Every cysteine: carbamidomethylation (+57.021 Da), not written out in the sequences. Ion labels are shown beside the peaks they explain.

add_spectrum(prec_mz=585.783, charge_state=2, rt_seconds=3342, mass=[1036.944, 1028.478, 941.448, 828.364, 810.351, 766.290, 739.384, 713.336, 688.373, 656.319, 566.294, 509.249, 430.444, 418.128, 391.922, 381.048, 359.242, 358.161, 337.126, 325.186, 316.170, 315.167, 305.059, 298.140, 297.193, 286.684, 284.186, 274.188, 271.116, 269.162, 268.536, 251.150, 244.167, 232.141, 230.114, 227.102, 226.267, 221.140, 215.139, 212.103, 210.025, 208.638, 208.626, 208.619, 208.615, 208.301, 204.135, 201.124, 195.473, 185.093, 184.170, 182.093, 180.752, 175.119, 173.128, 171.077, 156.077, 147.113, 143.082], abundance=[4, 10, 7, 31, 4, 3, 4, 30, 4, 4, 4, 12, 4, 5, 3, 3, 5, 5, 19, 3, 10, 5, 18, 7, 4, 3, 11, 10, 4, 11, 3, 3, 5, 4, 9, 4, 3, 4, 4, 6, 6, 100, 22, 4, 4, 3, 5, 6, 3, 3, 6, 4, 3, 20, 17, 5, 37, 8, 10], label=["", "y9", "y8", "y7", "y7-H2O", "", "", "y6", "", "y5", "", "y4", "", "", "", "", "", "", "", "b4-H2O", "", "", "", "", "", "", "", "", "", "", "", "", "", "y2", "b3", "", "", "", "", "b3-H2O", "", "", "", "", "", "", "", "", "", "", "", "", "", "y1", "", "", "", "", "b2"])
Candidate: AASLDGFYNGR
Estimated confidence: 0.99
Molecular formula: C51H75N15O17; Intensity explained: 27%; Backbone bonds with an ion: 8 of 10; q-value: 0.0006; Protein: Seizure protein 6 (Sez6, Q7TSK2); Residues: 894-904; Observed mass: 1169.551 Da

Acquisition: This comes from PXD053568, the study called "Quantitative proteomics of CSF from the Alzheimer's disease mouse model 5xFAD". The sample originates from Mus musculus. Sample conditions: material: cerebrospinal fluid. Proteins were digested with trypsin. Acquired on Q Exactive HF with HCD.